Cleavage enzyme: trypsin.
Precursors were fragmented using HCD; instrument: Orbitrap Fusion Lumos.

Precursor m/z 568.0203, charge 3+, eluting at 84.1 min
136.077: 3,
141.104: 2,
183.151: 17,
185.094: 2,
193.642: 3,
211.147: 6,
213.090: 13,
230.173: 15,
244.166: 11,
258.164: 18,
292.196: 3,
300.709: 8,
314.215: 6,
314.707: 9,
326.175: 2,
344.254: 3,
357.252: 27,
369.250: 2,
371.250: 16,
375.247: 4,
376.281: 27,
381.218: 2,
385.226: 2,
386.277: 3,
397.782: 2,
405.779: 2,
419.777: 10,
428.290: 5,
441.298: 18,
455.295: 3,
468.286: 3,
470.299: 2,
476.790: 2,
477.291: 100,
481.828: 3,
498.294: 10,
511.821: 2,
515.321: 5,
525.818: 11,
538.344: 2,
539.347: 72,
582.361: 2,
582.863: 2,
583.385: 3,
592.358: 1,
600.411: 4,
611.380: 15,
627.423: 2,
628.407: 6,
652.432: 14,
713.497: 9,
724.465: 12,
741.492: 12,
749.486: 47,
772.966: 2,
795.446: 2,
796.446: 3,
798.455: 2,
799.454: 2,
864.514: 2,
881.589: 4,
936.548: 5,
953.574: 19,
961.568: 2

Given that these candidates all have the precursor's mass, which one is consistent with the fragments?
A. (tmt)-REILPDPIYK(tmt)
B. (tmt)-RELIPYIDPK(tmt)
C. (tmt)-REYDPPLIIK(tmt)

Candidate A: (tmt)-REILPDPIYK(tmt). Totals of matched b and y ions: 20 for A, 12 for B and 5 for C.

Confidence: 99%
Explained peaks: 376.28 [y1] | 539.35 [y2] | 652.43 [y3] | 749.49 [y4] | 375.25 [y4 2+] | 864.51 [y5] | 961.57 [y6] | 386.28 [b1] | 193.64 [b1 2+] | 515.32 [b2] | 258.16 [b2 2+] | 628.41 [b3] | 314.71 [b3 2+] | 741.49 [b4] | 371.25 [b4 2+] | 419.78 [b5 2+] | 953.57 [b6] | 477.29 [b6 2+] | 525.82 [b7 2+] | 582.36 [b8 2+] | 498.29 [b2-NH3] | 611.38 [b3-NH3] | 724.47 [b4-NH3] | 936.55 [b6-NH3] | 468.29 [b6-H2O 2+] | 600.41 [a3] | 713.50 [a4] | 183.15 [internal LP-CO] | 185.09 [internal PD-CO] | 211.15 [internal LP] | 213.09 [internal PD] | 326.18 [internal LPD] | 136.08 [imm Y] | 230.17 [intact tag] | 582.86 [b8 2+ iso1]